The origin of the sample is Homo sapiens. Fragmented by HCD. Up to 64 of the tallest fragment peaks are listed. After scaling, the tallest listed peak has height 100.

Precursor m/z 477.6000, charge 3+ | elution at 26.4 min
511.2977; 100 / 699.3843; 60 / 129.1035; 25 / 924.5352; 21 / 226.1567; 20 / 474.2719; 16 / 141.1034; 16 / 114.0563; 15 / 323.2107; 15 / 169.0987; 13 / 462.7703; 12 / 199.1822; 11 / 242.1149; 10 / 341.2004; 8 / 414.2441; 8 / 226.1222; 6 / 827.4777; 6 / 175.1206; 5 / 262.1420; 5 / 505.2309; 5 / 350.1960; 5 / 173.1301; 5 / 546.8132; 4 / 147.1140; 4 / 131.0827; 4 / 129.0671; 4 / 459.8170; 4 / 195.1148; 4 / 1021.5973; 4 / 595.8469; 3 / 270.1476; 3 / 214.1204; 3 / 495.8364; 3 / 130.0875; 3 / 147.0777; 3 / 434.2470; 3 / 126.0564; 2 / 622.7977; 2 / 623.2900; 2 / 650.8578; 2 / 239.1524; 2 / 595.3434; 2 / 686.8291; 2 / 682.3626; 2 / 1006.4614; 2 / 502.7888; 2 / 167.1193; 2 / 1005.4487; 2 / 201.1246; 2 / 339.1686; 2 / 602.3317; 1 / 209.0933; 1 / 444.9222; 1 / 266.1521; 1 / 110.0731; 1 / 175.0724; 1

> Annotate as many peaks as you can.
y1 +R (175.1206); y4 +PTT (474.2719); y5 +Q (602.3317); y6 +P (699.3843); y6^2 (350.1960); y7 +K (827.4777); y7^2 (414.2441); y8 +P (924.5352); y8^2 (462.7703); y9 +P (1021.5973); y9^2 (511.2977); y10^2 +A (546.8132); y11^2 +P (595.3434); b1 +[Acetyl]-A (114.0563); b2 +Q (242.1149); b3 +P (339.1686); y6-NH3 (682.3626); y9-NH3^2 (502.7888); y12-NH3^2 (650.8578); a2 (214.1204); internal PA-CO (141.1034); internal PP-CO (167.1193); internal PA (169.0987); internal PP (195.1148); internal QP (226.1222); internal PK (226.1567); internal PAP (266.1521); internal PPK (323.2107)

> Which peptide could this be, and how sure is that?
[Acetyl]-AQPAPPKPQPTTR [99%]

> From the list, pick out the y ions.
y1, y4, y5, y6, y7, y8, y9, y10 and y11.